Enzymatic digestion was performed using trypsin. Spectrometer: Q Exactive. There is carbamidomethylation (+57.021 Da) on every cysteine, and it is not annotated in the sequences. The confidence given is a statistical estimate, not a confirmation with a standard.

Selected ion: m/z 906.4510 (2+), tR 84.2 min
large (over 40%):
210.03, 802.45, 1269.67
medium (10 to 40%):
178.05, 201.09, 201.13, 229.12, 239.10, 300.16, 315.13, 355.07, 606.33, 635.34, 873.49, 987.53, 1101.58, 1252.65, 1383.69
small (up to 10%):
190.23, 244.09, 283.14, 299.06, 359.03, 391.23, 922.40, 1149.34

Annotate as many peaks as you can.
391.23 is y3; 606.33 is y6; 802.45 is y8; 873.49 is y9; 987.53 is y10; 1101.58 is y11; 1269.67 is y13; 635.34 is y13++; 1383.69 is y14; 229.12 is b2; 300.16 is b3; 1252.65 is y13-NH3; 922.40 is b9-NH3; 201.13 is a2; 201.09 is int AE; 244.09 is int EN; 283.14 is int NPA; 315.13 is int AEN

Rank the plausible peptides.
{"DIAENPANNAPVGTGPFK": "99%"}

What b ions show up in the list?
b2 and b3.

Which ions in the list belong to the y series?
y3, y6, y8, y9, y10, y11, y13 and y14.

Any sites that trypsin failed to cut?
There are none.